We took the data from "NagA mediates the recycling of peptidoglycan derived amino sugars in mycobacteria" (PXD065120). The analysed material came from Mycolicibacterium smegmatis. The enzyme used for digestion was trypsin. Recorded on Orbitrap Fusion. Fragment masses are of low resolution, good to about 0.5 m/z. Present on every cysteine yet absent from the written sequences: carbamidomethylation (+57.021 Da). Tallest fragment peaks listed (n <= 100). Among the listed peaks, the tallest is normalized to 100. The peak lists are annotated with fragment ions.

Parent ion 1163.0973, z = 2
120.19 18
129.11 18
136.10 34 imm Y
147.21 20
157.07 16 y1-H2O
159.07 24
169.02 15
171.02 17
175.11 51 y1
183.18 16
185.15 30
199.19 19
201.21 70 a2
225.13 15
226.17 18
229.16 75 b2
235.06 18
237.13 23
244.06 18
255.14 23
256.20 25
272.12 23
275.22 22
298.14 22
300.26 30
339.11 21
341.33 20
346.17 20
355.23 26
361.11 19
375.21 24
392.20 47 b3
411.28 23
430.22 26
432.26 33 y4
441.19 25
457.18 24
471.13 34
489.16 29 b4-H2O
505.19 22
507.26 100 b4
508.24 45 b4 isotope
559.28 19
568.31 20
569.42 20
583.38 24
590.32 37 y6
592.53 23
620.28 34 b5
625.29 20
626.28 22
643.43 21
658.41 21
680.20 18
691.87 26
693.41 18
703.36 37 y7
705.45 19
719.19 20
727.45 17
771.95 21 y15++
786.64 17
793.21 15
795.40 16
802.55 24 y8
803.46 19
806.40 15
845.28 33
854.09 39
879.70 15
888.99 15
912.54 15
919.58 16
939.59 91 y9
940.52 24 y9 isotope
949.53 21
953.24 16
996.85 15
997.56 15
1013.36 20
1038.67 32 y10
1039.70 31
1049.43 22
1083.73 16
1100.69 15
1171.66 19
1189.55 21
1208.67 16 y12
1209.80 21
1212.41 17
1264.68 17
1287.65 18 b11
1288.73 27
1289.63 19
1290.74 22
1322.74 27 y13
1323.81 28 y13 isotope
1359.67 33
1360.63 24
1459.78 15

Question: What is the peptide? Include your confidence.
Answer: DIYDLYGYNAVVHVLSASGIR
P(correct): 0.99
Other contenders: none in contention

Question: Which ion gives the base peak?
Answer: The ion at m/z 507.26 is b4, corresponding to the first 4 residues (DIYD), charge 1+.

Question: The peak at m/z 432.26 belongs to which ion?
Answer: m/z 432.26 = y4; the last 4 residues (SGIR), charge 1+.

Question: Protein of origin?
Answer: Probable cell division protein WhiA (whiA, A0QWV9), residues 61 to 81.

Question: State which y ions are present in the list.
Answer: y1, y4, y6, y7, y8, y9, y10, y12, y13 and y15.